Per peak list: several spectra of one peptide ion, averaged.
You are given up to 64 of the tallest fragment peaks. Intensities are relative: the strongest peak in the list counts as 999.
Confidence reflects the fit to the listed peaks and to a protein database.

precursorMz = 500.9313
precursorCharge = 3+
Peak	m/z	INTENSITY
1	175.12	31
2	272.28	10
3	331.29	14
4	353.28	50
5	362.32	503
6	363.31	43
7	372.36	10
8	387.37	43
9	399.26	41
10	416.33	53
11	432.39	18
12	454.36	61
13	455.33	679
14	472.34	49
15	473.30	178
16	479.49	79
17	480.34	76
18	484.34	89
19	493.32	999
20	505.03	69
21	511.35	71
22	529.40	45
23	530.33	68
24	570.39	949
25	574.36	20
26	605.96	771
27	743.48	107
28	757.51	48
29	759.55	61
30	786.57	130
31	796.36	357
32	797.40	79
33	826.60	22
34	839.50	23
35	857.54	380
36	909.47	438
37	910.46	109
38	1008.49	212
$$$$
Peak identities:
mz,ion
493.32,y3
570.39,b8^2
605.96,b9^2
455.33,b6^2
362.32,y2
909.47,b6
796.36,b5
1008.49,b7
910.46,b6 iso1
797.40,b5 iso1
505.03,b7^2
353.28,y5^2
363.31,y2 iso1
574.36,y4-H2O
Peptide: (itraq4)-SFQC(cam)ELVMAK(itraq4) - 0.90
PTMs: an iTRAQ 4-plex tag on the N-terminus, carbamidomethylation on C4 and an iTRAQ 4-plex tag on K10
Elemental formula: C60[13C]6H109N15[15N]2O18S2
Backbone bonds with an ion: 5 of 9
Protein match: Ribulose bisphosphate carboxylase/oxygenase activase, chloroplastic (RCA, P10896)
Location: 172-181
Order taken from the database: S1-E5

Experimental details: The sample derives from Arabidopsis thaliana. The method of fragmentation was CID. Expect fragment mass errors of up to 0.5 m/z.